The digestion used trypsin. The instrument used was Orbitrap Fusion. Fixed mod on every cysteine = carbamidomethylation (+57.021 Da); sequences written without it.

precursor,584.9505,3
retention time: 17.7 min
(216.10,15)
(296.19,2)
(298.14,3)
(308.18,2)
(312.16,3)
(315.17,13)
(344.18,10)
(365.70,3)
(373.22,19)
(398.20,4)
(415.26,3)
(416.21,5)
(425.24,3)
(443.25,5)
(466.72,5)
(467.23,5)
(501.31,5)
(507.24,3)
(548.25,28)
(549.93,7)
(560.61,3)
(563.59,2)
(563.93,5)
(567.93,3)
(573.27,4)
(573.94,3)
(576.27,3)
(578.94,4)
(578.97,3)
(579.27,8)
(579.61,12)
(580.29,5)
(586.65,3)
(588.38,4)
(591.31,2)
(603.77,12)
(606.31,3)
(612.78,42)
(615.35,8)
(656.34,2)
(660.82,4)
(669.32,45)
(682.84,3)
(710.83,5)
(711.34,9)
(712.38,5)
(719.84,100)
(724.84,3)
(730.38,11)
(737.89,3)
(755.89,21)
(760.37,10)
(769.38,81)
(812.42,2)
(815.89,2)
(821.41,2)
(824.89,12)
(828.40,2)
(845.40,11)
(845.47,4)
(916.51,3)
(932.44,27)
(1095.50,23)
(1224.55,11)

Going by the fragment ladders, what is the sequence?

Precursor record: m/z 584.9505 | charge 3+ | neutral mass 1751.830 Da.

y ladder, starting at 19.018 for water plus a proton, read from the C-terminus:
y? 373.22: +354.20 = an unresolved gap
y? 501.31: +128.09 = K
y? 615.35: +114.04 = N
y? 730.38: +115.03 = D
y? 845.40: +115.02 = D
y? 932.44: +87.04 = S
y? 1095.50: +163.06 = Y
y? 1224.55: +129.05 = E
MH+ minus the last y ion: 528.29 = an unresolved gap

b series, read from the N-terminus, starting from a proton (1.007):
b2 216.10: +215.09 = maybe N + T, or Q + S; order not shown
b3 315.17: +99.07 = V
b4 416.21: +101.04 = T
b? 821.41: +405.20 = an unresolved gap

b 416.21 plus y 1224.55 differs from the neutral mass plus two protons by 113.08 = L/I

What the steps support is [gap 215.09]VTLEYSDDNK[gap 354.20]; they leave the rest open. I and L are not distinguished.

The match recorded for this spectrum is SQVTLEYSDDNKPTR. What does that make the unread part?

215.09 = SQ (calculated 215.091)
354.20 = PTR (calculated 354.202)
Total: 1751.833 Da calculated, 1751.830 Da from the precursor.

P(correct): 99%
Assignments:
- 216.10: b2
- 298.14: b3-NH3
- 308.18: y5^2
- 315.17: b3
- 344.18: internal TLE
- 365.70: y6^2
- 373.22: y3
- 398.20: b4-H2O
- 416.21: b4
- 443.25: internal VTLE
- 466.72: y8^2
- 501.31: y4
- 507.24: internal TLEY
- 548.25: y9^2
- 578.94: precursor-H2O^3
- 579.27: precursor-NH3^3
- 579.61: precursor-NH3^3 iso1
- 603.77: y10-H2O^2
- 612.78: y10^2
- 615.35: y5
- 669.32: y11^2
- 710.83: y12-H2O^2
- 712.38: y6-H2O
- 719.84: y12^2
- 730.38: y6
- 760.37: y13-H2O^2
- 769.38: y13^2
- 821.41: b7
- 824.89: y14-NH3^2
- 845.40: y7
- 932.44: y8
- 1095.50: y9
- 1224.55: y10